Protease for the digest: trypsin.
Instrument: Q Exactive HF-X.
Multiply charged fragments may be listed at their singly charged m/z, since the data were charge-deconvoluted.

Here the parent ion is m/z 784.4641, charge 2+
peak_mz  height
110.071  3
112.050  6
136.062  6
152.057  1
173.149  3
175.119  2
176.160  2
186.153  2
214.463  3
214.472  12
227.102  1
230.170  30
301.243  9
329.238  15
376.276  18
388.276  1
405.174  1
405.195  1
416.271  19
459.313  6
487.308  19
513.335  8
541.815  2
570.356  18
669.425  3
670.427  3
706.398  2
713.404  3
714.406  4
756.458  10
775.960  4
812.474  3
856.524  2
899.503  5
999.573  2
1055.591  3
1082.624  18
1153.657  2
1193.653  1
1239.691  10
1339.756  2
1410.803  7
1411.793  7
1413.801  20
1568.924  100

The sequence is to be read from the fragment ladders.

The uncharged mass of the precursor at m/z 784.4641 (2+) is 1566.914 Da.

y ladder as read from the C-terminus, with water plus a proton (19.018) as the base:
y1 376.276: +357.258 = K(+229.16)
y2 513.335: +137.059 = H
y3 570.356: +57.021 = G
y4 669.425: +99.069 = V
y5 756.458: +87.033 = S
y ion 1239.691: +483.233 = a gap, left open
From the last y ion to the intact peptide (MH+): 328.23 = V with the terminal +229.16

b series | from N-terminus | start H+ (1.007):
b1 329.238: +328.231 = V with the terminal +229.16
b2 416.271: +87.033 = S
b3 487.308: +71.037 = A
b5 713.404: +226.096 = a gap, perhaps E + P
b6 812.474: +99.070 = V
b7 899.503: +87.029 = S
b ion 1055.591: +156.088 = a gap, perhaps R, or G + V
Last b -> MH+ - H2O (whole peptide): 494.32 = a gap, perhaps H + K(+229.16)

Together the steps give (tmt)-VSA[226.096]VSVGHK(tmt), with each open stretch written as its mass.

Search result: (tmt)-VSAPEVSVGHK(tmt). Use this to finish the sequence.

- PE: calculated 226.095, observed 226.096
Total: 1566.914 Da calculated, 1566.914 Da from the precursor.

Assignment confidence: very high, 99%
Assignments: 376.28 (y1), 513.34 (y2), 570.36 (y3), 669.43 (y4), 756.46 (y5), 1239.69 (y10), 329.24 (b1), 416.27 (b2), 487.31 (b3), 713.40 (b5), 812.47 (b6), 899.50 (b7), 1055.59 (b9), 301.24 (a1), 388.28 (a2), 459.31 (a3), 110.07 (imm H), 230.17 (whole tag)